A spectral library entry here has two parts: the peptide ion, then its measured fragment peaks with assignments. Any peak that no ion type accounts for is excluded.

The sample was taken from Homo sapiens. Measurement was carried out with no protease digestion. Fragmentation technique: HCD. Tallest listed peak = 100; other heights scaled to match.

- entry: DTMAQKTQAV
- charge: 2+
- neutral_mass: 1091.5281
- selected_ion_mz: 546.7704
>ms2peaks
189.09,100 <a2>;
104.05,96 <immonium M>;
217.08,67 <b2>;
118.09,32 <y1>;
330.11,32 <b3-H2O>;
101.07,26 <immonium Q>;
429.25,25 <internal-AQKT>;
199.07,21 <b2-H2O>;
301.15,19 <internal-TQA>;
745.43,18 <y7>;
529.31,17 <y5-NH3>;
419.16,16 <b4>;
348.12,16 <b3>;
358.21,15 <internal-QKT>;
674.39,14 <y6>;
331.15,14 <internal-MAQ>;
328.20,14 <internal-AQK>;
776.37,12 <b7>;
657.37,11 <y6-NH3>;
189.12,11 <y2>;
299.17,10 <y3-H2O>;
340.20,10 <internal-QKT-H2O>;
317.18,8 <y3>;
418.24,6 <y4>;
329.65,5 <b6-NH3^2+>
Confidence: 99%

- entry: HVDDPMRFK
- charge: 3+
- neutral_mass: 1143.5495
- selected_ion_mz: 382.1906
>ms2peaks
110.07,100 <immonium H>;
209.14,73 <a2>;
467.19,55 <b4>;
581.32,55 <y4>;
129.10,41 <y1-H2O>;
237.13,26 <b2>;
339.69,24 <y5^2+>;
352.16,23 <b3>;
334.15,20 <b3-H2O>;
678.38,20 <y5>;
564.30,15 <y4-NH3>;
130.09,13 <y1-NH3>;
120.08,12 <immonium F>;
433.25,11 <y3-NH3>;
450.29,10 <y3>;
294.18,10 <y2>
Confidence: 99%

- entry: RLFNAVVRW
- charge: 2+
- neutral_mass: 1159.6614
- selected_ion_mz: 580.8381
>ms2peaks
572.32,100 <precursor-NH3^2+>;
602.34,81 <b5>;
701.41,76 <b6>;
344.17,76 <y2-NH3>;
891.49,60 <y7>;
1004.56,51 <y8>;
120.08,51 <immonium F>;
772.48,46 <a7>;
800.48,46 <b7>;
673.42,41 <a6>;
112.09,40 <immonium R-NH3>;
744.41,34 <y6>;
531.30,32 <b4>;
478.80,28 <b8^2+>;
159.09,25 <immonium W>;
684.38,22 <b6-NH3>;
585.32,21 <b5-NH3>;
574.34,20 <a5>;
253.17,20 <b2-NH3>;
630.37,18 <y5>;
205.10,15 <y1>;
266.16,13 <b4^2+>;
333.16,13 <internal-FNA>;
470.28,12 <b8-NH3^2+>;
939.56,11 <b8-NH3>;
783.46,11 <b7-NH3>;
361.20,9 <y2>;
417.26,8 <b3>;
389.26,7 <a3>;
514.28,7 <b4-NH3>;
285.16,7 <internal-NAV>;
375.20,6 <internal-LFN>
Confidence: 99%

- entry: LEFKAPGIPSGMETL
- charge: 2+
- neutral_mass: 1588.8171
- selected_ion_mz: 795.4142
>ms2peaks
589.34,100 <b5>;
856.49,93 <b8>;
242.11,90 <internal-PSG>;
233.15,87 <y2>;
243.13,84 <b2>;
224.10,72 <internal-PSG-H2O>;
104.05,57 <immonium M>;
215.14,55 <a2>;
734.35,53 <y7>;
268.17,50 <internal-PGI>;
339.20,50 <internal-APGI>;
120.08,49 <immonium F>;
373.16,46 <internal-PSGM>;
226.12,42 <internal-APG>;
828.51,33 <a8>;
132.10,31 <y1>;
405.14,30 <internal-SGME>;
571.33,28 <b5-H2O>;
102.06,27 <immonium E>;
603.25,25 <internal-PSGMET>;
686.39,24 <b6>;
716.34,24 <y7-H2O>;
1097.62,24 <b11>;
318.11,24 <internal-GME>;
347.21,24 <internal-FKA>;
518.30,22 <b4>;
476.25,21 <internal-EFKA>;
390.21,19 <b3>;
362.20,16 <y3>
Confidence: 99%